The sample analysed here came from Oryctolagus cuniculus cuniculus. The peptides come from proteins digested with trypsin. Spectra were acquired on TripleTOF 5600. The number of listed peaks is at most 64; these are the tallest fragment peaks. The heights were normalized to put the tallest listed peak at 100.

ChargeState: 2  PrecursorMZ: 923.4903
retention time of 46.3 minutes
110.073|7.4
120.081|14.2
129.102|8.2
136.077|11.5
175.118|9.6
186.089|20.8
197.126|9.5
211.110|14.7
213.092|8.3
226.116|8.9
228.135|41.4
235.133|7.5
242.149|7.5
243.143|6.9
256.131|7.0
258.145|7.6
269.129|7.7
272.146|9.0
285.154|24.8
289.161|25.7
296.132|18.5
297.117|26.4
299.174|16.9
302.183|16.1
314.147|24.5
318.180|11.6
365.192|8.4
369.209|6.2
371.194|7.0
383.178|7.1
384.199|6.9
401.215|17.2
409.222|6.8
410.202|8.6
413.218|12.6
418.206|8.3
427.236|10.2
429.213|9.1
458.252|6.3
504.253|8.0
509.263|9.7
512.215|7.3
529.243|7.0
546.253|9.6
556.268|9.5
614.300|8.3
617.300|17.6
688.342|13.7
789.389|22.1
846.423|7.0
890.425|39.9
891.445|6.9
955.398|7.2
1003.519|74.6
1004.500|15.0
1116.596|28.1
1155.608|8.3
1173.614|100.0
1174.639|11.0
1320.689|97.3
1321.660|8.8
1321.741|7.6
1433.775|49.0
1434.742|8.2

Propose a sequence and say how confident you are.
VQGQLFGILTTAAQEGGR (99%)

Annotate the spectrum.
120.081 imm F
175.118 y(1)
211.110 b(2)-NH3
228.135 b(2)
242.149 int(QL)
285.154 b(3)
289.161 y(3)
314.147 int(QGQ)
318.180 int(LFG)
413.218 b(4)
418.206 y(4)
509.263 b(5)-NH3
529.243 y(5)-NH3
546.253 y(5)
617.300 y(6)
688.342 y(7)
789.389 y(8)
890.425 y(9)
1003.519 y(10)
1116.596 y(11)
1155.608 y(12)-H2O
1173.614 y(12)
1320.689 y(13)
1433.775 y(14)

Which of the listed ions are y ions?
y1, y3, y4, y5, y6, y7, y8, y9, y10, y11, y12, y13 and y14.

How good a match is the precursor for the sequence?
Error -4.6 ppm vs. calculated m/z 923.4945.